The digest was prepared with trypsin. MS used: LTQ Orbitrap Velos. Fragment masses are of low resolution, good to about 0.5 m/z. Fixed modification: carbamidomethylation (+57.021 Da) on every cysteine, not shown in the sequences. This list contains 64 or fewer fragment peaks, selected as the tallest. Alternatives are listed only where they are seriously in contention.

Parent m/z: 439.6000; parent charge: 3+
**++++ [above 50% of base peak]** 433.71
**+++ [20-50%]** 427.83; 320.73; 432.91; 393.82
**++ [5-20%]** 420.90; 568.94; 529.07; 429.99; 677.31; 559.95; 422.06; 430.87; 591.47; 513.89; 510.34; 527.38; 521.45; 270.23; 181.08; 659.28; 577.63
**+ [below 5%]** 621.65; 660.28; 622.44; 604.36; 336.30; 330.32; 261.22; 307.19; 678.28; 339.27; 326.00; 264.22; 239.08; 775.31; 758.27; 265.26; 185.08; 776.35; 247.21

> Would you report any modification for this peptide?
Yes, specifically a heavy SILAC label on R2, a heavy SILAC label on R9 and a heavy SILAC label on R10.

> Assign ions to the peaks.
| m/z | ion |
|---|---|
| 181.08 | y1+ |
| 527.38 | y4+ |
| 320.73 | y5++ |
| 513.89 | y8++ |
| 677.31 | b5+ |
| 339.27 | b5++ |
| 568.94 | b9++ |
| 510.34 | y4-NH3+ |
| 659.28 | b5-H2O+ |
| 330.32 | b5-H2O++ |
| 559.95 | b9-H2O++ |
| 433.71 | precursor-H2O+++ |
| 678.28 | b5+ 13C |

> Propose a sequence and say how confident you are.
QR[Label:13C(6)]EQEIALR[Label:13C(6)]R[Label:13C(6)] 95%

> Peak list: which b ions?
b5 and b9.

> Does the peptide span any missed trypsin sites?
There are none.

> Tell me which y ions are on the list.
y1, y4, y5 and y8.